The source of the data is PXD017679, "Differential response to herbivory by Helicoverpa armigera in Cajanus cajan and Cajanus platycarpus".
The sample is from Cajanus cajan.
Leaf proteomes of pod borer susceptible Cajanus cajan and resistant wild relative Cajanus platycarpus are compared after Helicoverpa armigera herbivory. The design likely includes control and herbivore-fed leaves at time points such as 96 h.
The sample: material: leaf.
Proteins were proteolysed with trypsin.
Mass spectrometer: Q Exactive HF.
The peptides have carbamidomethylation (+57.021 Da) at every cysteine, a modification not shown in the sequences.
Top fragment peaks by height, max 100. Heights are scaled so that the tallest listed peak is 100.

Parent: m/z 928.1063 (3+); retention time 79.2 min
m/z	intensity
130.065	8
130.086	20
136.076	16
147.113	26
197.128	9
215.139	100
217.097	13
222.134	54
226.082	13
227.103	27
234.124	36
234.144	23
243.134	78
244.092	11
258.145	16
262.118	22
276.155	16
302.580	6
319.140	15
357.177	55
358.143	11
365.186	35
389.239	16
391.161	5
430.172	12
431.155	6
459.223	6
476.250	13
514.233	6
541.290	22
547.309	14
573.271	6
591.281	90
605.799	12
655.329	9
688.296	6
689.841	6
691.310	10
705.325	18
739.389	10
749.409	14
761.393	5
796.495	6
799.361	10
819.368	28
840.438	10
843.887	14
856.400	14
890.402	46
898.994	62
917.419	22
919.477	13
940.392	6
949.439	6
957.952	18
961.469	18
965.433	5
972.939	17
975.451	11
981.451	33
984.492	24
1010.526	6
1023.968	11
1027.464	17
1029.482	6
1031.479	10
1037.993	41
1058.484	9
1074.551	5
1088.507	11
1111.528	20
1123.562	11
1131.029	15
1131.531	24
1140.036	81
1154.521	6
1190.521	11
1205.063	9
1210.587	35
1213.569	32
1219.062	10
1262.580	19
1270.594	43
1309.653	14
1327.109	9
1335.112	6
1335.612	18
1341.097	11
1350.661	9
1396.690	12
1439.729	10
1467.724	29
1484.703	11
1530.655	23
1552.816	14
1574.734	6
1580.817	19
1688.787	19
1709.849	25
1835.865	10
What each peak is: y1 +K at 147.113, y2 +S at 234.144, y3 +M at 365.186, y5 +PE at 591.281, y6 +N at 705.325, y7 +N at 819.368, y8 +A at 890.402, y9 +H at 1027.464, y9^2 at 514.233, y10 +Y at 1190.521, y14 at 1530.655, y15^2 +R at 843.887, y16^2 +F at 917.419, y17^2 +Q at 981.451, y18^2 +I at 1037.993, y19^2 +F at 1111.528, y20^2 +G at 1140.036, y21^2 +F at 1213.569, y22^2 +N at 1270.594, y23^2 +E at 1335.112, b2 +LE at 243.134, b3 +N at 357.177, y1-17 at 130.086, y5-18 at 573.271, y6-17 at 688.296, y17-17^2 at 972.939, y18-17^2 at 1029.482, y20-18^2 at 1131.029, y20-17^2 at 1131.531, y21-17^2 at 1205.063, b6-17 at 691.310, a2 at 215.139, int EN-18 at 226.082, int PE at 227.103, int NF-28 at 234.124, int EN at 244.092, int NF at 262.118, int NFG at 319.140, int PEM at 358.143, int ENF at 391.161, int EYH at 430.172, imm. Y at 136.076
Proposed peptide: LENFGFIQFRPGGEYHANNPEMSK (high, 99%)
Modifications: none
Formula: C125H180N34O37S
Monoisotopic mass: 2781.2969 Da
Error: +0.0 ppm
Bond coverage: 19 of 23
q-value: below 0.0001
Source protein: glutamate synthase (ferredoxin) (KK1_032080, A0A151RUY7)
Residues the ladder does not order: P11-E14, P20-E21
Further peaks fit a co-eluting peptide: ATSKPVLVYPNSGETYIAESNQWVK [z=3] - y6 at 761.393, b8 at 796.495, y8 at 961.469, y9 at 1074.551